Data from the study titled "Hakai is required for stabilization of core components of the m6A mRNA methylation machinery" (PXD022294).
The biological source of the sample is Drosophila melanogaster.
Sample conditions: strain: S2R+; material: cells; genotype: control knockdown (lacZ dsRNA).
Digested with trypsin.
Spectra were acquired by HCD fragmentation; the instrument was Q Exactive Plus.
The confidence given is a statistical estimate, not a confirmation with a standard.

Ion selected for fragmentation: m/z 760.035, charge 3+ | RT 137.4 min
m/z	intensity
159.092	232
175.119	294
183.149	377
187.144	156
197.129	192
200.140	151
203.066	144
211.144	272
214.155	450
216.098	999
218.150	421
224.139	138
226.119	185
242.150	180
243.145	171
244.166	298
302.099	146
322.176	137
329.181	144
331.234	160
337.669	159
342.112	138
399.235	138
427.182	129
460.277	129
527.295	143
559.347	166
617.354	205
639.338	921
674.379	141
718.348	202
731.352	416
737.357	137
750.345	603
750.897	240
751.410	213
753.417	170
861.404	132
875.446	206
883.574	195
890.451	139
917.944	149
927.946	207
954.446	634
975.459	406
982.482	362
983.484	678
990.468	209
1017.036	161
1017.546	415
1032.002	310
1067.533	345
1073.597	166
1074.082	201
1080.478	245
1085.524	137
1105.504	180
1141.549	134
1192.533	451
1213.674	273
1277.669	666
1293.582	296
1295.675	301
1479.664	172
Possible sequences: {"TNLDLNKWTSDDNSDVEIAK": "99%"}
PTMs: none
Chemical formula: C96H152N26O38
Matched intensity: 34%
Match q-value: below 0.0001
Protein's organism: Drosophila melanogaster
Observed mass: 2277.083 Da
Stretches of unproven order: T1-N2, N6-K7, N13-S14, A19-K20
Ions assigned:
- imm W, 159.092
- y2-H2O, 200.140
- b2, 216.098
- y2, 218.150
- b3, 329.181
- y3, 331.234
- b4-NH3, 427.182
- y4, 460.277
- y5, 559.347
- y6, 674.379
- b13-H2O++, 750.345
- y15++, 861.404
- y8, 875.446
- y16++, 917.944
- y17++, 975.459
- y9, 990.468
- y18++, 1032.002
- y10, 1105.504
- y11, 1192.533
- y12, 1293.582
- y13, 1479.664